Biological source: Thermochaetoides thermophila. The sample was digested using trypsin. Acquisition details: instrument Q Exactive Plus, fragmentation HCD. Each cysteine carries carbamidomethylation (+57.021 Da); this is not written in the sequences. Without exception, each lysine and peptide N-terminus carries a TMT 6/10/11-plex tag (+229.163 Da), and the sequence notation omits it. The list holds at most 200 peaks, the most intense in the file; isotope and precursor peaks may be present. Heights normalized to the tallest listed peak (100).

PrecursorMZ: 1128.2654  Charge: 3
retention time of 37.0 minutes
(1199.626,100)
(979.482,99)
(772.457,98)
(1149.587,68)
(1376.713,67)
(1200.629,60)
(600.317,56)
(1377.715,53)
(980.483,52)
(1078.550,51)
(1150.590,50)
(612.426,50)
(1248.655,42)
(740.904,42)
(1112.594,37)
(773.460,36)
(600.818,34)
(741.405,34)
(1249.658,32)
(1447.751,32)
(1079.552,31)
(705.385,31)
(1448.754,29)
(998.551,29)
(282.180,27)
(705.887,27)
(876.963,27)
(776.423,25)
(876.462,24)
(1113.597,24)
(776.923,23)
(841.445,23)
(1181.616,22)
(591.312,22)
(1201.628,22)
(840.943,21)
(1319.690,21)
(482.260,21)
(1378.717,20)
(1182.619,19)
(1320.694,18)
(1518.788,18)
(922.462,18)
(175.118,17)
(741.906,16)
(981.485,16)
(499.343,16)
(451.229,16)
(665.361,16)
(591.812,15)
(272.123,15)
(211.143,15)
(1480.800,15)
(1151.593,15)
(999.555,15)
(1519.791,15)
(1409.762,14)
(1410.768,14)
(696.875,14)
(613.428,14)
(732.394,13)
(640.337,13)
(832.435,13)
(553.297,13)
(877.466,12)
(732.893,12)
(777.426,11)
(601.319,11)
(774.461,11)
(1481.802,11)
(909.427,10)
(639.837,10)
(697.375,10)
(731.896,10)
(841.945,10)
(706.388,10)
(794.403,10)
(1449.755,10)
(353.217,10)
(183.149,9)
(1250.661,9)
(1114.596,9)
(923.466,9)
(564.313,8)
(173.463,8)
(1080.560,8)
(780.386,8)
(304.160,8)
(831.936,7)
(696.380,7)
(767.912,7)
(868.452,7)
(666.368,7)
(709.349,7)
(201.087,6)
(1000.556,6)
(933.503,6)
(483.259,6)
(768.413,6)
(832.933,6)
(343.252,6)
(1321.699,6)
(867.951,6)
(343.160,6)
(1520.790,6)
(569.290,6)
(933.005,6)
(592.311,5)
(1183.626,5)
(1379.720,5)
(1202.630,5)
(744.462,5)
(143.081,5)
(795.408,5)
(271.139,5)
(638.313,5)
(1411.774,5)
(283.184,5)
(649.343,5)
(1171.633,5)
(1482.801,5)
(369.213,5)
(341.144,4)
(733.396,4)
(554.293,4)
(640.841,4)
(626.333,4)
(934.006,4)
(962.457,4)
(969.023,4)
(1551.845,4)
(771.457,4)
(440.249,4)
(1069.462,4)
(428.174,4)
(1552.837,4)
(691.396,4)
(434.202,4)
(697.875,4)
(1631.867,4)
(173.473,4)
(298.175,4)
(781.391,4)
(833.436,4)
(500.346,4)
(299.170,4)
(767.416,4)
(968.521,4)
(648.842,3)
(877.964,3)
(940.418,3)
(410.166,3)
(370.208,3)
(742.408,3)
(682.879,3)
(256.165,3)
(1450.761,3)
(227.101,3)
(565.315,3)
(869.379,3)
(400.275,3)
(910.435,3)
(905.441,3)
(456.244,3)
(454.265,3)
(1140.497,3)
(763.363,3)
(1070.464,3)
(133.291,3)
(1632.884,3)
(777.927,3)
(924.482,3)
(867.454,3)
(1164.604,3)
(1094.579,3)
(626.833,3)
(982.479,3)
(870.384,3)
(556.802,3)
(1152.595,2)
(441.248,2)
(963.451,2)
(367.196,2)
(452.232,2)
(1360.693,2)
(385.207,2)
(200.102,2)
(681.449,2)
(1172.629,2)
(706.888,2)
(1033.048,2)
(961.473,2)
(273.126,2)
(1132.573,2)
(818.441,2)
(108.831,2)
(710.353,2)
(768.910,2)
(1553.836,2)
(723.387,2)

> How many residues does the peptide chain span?
Residues: 31.

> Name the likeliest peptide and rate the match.
IGVICPENSPLAAEALAAGAVAVGQETLFER [confident]

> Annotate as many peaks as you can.
143.081: int AA, 175.118: y1, 183.149: int PL-28, 200.102: int AAG, 201.087: int AE, 211.143: int PL, 227.101: int PE, 256.165: int LAA, 271.139: int AAGA, 272.123: int AAE, 273.126: int AAE M+1, 282.180: int PLA, 283.184: int PLA M+1, 298.175: int SPL, 299.170: int AGAV, 304.160: y2, 341.144: int PEN, 343.160: int AAEA, 343.252: b1, 353.217: int PLAA, 369.213: int SPLA, 385.207: int LAAE, 400.275: b2, 428.174: int PENS, 434.202: y3-17, 451.229: y3, 452.232: y3 M+1, 482.260: int PLAAE, 483.259: int PLAAE M+1, 499.343: b3, 500.346: b3 M+1, 553.297: int PLAAEA, 564.313: y4, 565.315: y4 M+1, 612.426: b4, 613.428: b4 M+1, 638.313: int PENSPL, 665.361: y5, 666.368: y5 M+1, 744.462: a5, 772.457: b5, 773.460: b5 M+1, 774.461: b5 M+2, 794.403: y6, 795.408: y6 M+1, 905.441: y7-17, 922.462: y7, 923.466: y7 M+1, 961.473: y8-18, 962.457: y8-17, 979.482: y8, 980.483: y8 M+1, 981.485: y8 M+2, 998.551: b7, 999.555: b7 M+1, 1000.556: b7 M+2, 1078.550: y9, 1079.552: y9 M+1, 1080.560: y9 M+2, 1094.579: b8-18, 1112.594: b8, 1113.597: b8 M+1, 1114.596: b8 M+2, 1149.587: y10, 1150.590: y10 M+1, 1151.593: y10 M+2, 1152.595: y10 M+3, 1171.633: a9, 1172.629: a9 M+1, 1181.616: b9-18, 1182.619: b9-18 M+1, 1183.626: b9-18 M+2, 1199.626: b9, 1200.629: b9 M+1, 1201.628: b9 M+2, 1202.630: b9 M+3, 1248.655: y11, 1249.658: y11 M+1, 1250.661: y11 M+2, 1319.690: y12, 1320.694: y12 M+1, 1321.699: y12 M+2, 1376.713: y13, 1377.715: y13 M+1, 1378.717: y13 M+2, 1379.720: y13 M+3, 1409.762: b11, 1410.768: b11 M+1, 1411.774: b11 M+2, 1447.751: y14, 1448.754: y14 M+1, 1449.755: y14 M+2, 1450.761: y14 M+3, 1480.800: b12, 1481.802: b12 M+1, 1482.801: b12 M+2, 1518.788: y15, 1519.791: y15 M+1, 1520.790: y15 M+2, 1551.845: b13, 1552.837: b13 M+1, 1553.836: b13 M+2, 1631.867: y16, 1632.884: y16 M+1

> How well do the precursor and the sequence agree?
m/z (calc) = 1128.2675; error = -1.8 ppm.

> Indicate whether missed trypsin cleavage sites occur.
Missed cleavages: none.

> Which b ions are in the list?
b1, b2, b3, b4, b5, b7, b8, b9, b11, b12 and b13.

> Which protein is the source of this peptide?
Ribosomal protein L1-like protein (CTHT_0024940, G0S5N9, Chaetomium thermophilum), residues 117 to 147.